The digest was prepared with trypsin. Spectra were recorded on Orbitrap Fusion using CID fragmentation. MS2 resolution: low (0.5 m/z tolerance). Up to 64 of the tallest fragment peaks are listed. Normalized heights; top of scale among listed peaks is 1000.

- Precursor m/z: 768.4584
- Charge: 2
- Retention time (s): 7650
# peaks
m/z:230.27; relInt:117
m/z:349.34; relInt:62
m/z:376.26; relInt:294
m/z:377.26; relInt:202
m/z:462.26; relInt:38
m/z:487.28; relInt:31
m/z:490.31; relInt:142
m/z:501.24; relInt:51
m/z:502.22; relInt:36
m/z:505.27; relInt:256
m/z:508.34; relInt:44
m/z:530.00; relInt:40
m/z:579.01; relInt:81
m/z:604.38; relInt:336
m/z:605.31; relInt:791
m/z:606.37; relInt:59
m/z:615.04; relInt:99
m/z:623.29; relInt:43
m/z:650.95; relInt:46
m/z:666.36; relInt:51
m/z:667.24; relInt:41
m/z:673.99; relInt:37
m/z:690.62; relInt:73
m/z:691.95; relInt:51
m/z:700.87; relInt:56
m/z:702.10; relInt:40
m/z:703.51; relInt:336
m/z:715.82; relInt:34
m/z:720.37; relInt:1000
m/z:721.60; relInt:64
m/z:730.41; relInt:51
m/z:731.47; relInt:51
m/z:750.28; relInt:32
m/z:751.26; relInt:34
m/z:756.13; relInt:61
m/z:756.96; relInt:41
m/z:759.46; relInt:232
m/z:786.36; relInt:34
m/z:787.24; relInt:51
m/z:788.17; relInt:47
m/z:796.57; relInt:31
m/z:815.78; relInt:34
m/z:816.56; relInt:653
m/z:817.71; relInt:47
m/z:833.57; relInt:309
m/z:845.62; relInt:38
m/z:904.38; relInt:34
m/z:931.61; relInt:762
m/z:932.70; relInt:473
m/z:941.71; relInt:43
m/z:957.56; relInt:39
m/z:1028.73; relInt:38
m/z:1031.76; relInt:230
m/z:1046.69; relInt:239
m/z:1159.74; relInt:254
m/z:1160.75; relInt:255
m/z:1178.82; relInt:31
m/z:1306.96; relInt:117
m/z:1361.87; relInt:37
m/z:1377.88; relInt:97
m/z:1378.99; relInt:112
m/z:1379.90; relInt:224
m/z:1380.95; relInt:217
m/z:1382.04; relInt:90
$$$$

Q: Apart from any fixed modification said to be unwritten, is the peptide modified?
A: Yes, record a TMT 6/10/11-plex tag on the N-terminus and a TMT 6/10/11-plex tag on K9.

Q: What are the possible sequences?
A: [+229.1629]-FLDDIVVEK[+229.1629]
Confidence: firm, 99%
Alternative assignments: n/a

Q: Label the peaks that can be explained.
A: a1 349.34 | y1 376.26 | b1 377.26 | y2-H2O 487.28 | b2 490.31 | y2 505.27 | y3 604.38 | b3 605.31 | b3 13C 606.37 | y4 703.51 | b4 720.37 | p-H2O++ 759.46 | y5 816.56 | y5 13C 817.71 | b5 833.57 | y6 931.61 | y6 13C 932.70 | y7-H2O 1028.73 | b7 1031.76 | y7 1046.69 | y8 1159.74 | b8 1160.75

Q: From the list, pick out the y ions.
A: y1, y2, y3, y4, y5, y6, y7 and y8.

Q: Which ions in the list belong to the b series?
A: b1, b2, b3, b4, b5, b7 and b8.

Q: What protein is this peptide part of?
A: SAM-dependent methyltransferase (PAPYR_7326, A0ABQ8UFV0), residues 76 to 84.